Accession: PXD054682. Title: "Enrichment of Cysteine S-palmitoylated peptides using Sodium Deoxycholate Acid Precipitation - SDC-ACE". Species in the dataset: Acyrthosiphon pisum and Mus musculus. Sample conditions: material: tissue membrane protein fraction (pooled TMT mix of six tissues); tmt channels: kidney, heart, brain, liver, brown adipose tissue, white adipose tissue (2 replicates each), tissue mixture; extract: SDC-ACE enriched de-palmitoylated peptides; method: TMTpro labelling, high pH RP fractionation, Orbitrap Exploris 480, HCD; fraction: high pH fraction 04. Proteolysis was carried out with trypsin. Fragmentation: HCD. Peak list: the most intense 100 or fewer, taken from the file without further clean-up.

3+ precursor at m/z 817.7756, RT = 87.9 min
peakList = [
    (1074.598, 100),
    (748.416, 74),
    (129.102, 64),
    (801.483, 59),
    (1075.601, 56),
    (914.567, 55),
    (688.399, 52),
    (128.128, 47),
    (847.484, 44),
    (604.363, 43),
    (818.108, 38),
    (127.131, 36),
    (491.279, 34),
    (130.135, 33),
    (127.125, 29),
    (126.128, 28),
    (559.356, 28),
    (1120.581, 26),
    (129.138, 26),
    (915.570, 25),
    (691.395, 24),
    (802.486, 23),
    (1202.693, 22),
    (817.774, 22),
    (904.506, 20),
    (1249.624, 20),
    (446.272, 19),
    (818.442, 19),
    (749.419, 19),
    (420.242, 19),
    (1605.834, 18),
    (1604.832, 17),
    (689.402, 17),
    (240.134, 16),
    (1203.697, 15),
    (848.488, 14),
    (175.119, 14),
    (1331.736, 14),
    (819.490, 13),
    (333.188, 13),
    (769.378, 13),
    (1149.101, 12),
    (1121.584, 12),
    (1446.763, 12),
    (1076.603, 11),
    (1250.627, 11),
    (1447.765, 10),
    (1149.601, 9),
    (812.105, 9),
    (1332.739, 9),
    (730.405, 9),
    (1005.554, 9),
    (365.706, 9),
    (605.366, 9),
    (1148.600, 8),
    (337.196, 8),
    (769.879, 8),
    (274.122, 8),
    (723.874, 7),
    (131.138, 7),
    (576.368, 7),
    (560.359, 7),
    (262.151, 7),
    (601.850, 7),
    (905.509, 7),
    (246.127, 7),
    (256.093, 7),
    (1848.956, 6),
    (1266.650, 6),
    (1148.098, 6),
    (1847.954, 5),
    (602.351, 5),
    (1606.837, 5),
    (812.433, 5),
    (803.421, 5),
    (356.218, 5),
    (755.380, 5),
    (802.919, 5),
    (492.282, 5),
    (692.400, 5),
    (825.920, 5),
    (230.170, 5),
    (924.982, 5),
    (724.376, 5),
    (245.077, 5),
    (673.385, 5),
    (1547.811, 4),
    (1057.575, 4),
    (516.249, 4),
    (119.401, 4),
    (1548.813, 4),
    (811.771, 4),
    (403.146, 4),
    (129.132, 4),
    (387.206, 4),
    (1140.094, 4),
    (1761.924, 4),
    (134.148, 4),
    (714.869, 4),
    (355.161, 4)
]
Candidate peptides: {"DAISGVGTDEK(tmtpro)C(cam)LIEILASR": 0.85}
Modifications: a TMTpro tag on K11 and carbamidomethylation on C12
Molecular formula: C98[13C]7H180N26[15N]2O36S
Theoretical neutral mass: 2450.3011 Da
Precursor error: +1.6 ppm
Matched intensity: 51%
Neutral mass: 2450.305 Da
Peaks accounted for:
- y9, 1074.598
- y7, 801.483
- y9+i, 1075.601
- y8, 914.567
- y6, 688.399
- reporter, 128.128
- parent(3+)+i, 818.108
- reporter, 127.131
- reporter, 130.135
- reporter, 127.125
- reporter, 126.128
- y5, 559.356
- reporter, 129.138
- y8+i, 915.570
- y7+i, 802.486
- parent(3+), 817.774
- y4, 446.272
- parent(3+)+2i, 818.442
- y6+i, 689.402
- y1, 175.119
- y3, 333.188
- b12(2+), 769.378
- y9+2i, 1076.603
- parent-17(3+), 812.105
- b12(2+)+i, 769.879
- reporter, 131.138
- y5+i, 560.359
- y2, 262.151
- parent-17(3+)+i, 812.433
- internal LIE, 356.218
- b13(2+), 825.920
- y9-17, 1057.575
- internal C(cam)LIE, 516.249
- parent-18(3+), 811.771
- internal GTDE, 403.146
- reporter, 129.132
- internal C(cam)LI, 387.206
- reporter, 134.148